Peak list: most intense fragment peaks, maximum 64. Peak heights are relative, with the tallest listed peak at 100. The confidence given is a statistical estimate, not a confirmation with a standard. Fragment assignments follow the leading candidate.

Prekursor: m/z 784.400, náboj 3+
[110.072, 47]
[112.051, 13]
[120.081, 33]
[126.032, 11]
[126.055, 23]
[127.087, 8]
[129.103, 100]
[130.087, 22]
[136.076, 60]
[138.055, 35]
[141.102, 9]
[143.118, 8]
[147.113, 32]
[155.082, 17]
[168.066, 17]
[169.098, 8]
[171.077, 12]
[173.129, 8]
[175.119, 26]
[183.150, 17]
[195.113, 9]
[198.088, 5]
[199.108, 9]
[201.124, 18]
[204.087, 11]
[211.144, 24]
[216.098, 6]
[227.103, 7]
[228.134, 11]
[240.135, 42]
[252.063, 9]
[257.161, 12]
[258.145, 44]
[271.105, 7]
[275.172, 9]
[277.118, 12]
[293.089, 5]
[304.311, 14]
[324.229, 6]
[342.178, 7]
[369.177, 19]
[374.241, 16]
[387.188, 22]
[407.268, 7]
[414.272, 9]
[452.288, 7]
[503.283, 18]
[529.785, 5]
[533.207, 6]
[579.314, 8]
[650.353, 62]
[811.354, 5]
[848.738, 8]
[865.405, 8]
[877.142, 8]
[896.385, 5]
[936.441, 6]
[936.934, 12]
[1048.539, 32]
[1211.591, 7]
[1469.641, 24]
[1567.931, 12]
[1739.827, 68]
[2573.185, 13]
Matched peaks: 129.103: y1-H2O+; 650.353: y5+; 136.076: Imm-Y; 258.145: b2+; 240.135: b2-H2O+; 120.081: Imm-F; 1048.539: y9+; 147.113: y1+; 130.087: y1-NH3+; 387.188: b3+; 369.177: b3-H2O+; 503.283: y4+; 374.241: y3+; 257.161: y2-H2O+; 275.172: y2+; 579.314: b5-H2O+; 452.288: int(PLLQ); 342.178: int(NNL); 324.229: int(PLL)
Possible identities:
1) EKEPLLQSTNYGNNLFEVQK (probable)
Formula: C104H163N27O35; Monoisotopic mass: 2350.1805 Da; Matched intensity: 47%; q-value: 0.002; Observed mass: 2350.178 Da; Stretches of unproven order: E1-K2, P4-Y11, G12-L15

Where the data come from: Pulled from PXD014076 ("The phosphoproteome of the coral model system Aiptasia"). The origin of the sample is Exaiptasia diaphana. The peptides come from proteins digested with trypsin. Fragments with a clear isotope pattern were recalculated as singly charged ions.